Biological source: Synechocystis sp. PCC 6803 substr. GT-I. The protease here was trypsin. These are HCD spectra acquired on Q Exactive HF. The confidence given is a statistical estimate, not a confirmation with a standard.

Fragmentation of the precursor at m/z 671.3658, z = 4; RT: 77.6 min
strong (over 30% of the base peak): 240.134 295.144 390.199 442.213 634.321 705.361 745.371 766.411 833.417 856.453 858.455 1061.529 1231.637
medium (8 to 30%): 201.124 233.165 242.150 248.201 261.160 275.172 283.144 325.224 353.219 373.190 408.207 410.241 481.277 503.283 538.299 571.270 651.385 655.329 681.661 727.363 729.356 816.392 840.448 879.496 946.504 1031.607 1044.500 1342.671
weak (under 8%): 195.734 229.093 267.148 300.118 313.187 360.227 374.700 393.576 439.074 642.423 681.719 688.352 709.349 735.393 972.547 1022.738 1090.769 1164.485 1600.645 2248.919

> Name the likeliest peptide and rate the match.
TSELSAVGLLPAALQGIDIQAMLDGAK [0.99]

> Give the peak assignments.
201.124  y2-17
240.134  int. PAA
242.150  int. LQ
275.172  y3
300.118  b3-18
313.187  int. ALQ
353.219  int. LPAA
390.199  y4
408.207  y8-18^2+
481.277  int. PAALQ
503.283  y5
538.299  int. PAALQG
571.270  b6-18
634.321  y6
688.352  b7
705.361  y7
727.363  b8-18
745.371  b8
816.392  y8-17
833.417  y8
840.448  b9-18
856.453  y17^2+
858.455  b9
946.504  y9
1044.500  y10-17
1061.529  y10
1231.637  y12
1342.671  y13-17

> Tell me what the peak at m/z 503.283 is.
Ion y5 is the peak at m/z 503.283: the last 5 residues (LDGAK), charge 1+.